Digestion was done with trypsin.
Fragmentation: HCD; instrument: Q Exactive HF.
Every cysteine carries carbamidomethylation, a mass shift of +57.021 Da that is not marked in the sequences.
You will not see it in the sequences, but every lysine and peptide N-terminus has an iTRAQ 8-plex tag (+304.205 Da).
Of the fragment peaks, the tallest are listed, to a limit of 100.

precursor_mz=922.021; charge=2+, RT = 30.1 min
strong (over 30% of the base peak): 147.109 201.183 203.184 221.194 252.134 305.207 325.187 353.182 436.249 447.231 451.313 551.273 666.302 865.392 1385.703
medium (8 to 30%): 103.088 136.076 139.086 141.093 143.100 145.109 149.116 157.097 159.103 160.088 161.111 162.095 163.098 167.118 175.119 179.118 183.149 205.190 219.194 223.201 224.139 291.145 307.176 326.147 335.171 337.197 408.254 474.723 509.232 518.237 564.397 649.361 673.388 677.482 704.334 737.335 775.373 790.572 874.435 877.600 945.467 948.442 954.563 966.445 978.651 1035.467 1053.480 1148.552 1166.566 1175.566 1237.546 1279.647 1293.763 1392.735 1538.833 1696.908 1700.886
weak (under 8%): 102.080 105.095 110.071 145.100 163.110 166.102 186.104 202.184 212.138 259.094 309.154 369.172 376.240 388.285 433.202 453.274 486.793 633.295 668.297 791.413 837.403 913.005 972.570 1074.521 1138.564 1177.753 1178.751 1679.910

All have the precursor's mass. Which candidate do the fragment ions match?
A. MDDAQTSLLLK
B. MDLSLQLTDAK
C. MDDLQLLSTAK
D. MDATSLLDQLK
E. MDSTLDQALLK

Pick A, MDDAQTSLLLK.

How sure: 99%
Explained peaks:
408.254	a1+
436.249	b1+
451.313	y1+
551.273	b2+
564.397	y2+
666.302	b3+
677.482	y3+
737.335	b4+
790.572	y4+
837.403	a5+
865.392	b5+
877.600	y5+
913.005	parent-H2O++
948.442	b6-H2O+
966.445	b6+
978.651	y6+
1035.467	b7-H2O+
1053.480	b7+
1138.564	a8+
1148.552	b8-H2O+
1166.566	b8+
1177.753	y8+
1279.647	b9+
1392.735	b10+